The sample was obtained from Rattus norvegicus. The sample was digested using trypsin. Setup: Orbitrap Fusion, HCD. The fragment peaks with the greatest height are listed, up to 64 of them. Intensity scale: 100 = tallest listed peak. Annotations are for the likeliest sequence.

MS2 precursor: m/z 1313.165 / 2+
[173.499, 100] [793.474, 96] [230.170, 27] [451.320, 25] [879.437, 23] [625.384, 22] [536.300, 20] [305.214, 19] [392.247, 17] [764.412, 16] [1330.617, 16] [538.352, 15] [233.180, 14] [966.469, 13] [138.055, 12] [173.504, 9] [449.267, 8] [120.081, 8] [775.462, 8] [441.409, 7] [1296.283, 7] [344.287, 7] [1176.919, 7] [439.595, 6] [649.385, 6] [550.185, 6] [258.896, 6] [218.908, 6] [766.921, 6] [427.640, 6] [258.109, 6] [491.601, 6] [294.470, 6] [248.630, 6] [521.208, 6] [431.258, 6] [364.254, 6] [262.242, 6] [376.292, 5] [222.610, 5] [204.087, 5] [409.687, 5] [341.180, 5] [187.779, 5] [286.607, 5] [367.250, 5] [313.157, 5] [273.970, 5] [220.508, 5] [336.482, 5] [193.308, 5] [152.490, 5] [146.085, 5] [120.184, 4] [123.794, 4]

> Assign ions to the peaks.
- imm(F), 120.081
- internal-QE, 258.109
- intact tag, 305.214
- a1, 364.254
- b1, 392.247
- b2-H2O, 431.258
- b2, 449.267
- y1, 451.320
- b3, 536.300
- y2, 538.352
- y3, 625.384
- b4, 649.385
- b5, 764.412
- y5-H2O, 775.462
- y5, 793.474
- b6, 879.437
- b7, 966.469

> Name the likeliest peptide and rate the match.
1. (+304.21)-SGSIDDSFTDFQEVPASSK(+304.21) | secure

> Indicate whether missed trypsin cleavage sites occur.
Missed cleavages: none.

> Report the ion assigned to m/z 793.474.
For m/z 793.474, the assignment is y5: the last 5 residues (PASSK), charge 1+.